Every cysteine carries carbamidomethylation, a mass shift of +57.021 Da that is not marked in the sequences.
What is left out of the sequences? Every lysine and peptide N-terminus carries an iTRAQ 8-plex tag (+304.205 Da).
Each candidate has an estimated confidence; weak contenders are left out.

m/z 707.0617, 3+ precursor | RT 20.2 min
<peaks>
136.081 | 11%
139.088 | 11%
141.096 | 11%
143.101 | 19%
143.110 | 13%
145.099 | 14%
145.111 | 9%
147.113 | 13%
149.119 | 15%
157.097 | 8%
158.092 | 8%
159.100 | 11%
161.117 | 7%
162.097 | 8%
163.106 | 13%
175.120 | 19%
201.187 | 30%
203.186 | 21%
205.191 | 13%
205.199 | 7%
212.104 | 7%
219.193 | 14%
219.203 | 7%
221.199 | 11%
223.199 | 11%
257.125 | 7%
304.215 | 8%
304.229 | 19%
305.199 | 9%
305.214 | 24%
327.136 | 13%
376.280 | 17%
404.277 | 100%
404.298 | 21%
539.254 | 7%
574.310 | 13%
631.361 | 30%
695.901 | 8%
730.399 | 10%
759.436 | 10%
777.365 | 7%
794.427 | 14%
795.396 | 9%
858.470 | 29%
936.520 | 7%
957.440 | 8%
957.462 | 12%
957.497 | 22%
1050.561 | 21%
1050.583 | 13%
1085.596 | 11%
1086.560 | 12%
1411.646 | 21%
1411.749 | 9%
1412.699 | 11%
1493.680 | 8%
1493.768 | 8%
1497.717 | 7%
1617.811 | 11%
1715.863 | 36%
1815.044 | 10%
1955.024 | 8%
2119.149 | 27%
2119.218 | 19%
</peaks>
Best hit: VPNDKYYGAQTVR [99%]
Mods: only the fixed ones | Elemental formula: C81[13C]14H151N25[15N]2O27 | Monoisotopic mass: 2118.1683 Da | Cleavages seen: 6 of 12 | From protein: Fumarate hydratase, mitochondrial (FH, A0ABI7WHS5) | Organism: Felis catus | Residues whose order the peaks leave open: P2-D4, G8-V12
Assignments:
175.120	y1+
631.361	y6+
794.427	y7+
957.462	y8+
858.470	y12++
404.277	b1+
730.399	b4+
158.092	y1-NH3+
376.280	a1+
257.125	int. GAQ
759.436	int. KYY
305.214	cleaved tag

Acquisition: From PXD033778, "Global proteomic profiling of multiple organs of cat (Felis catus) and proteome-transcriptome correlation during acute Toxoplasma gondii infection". Species sampled: Felis catus. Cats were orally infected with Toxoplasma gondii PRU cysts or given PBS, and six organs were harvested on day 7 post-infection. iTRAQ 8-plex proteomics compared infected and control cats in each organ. Experimental condition: time: 7 days post-infection. Digestion enzyme: trypsin. Instrument of acquisition: TripleTOF 5600.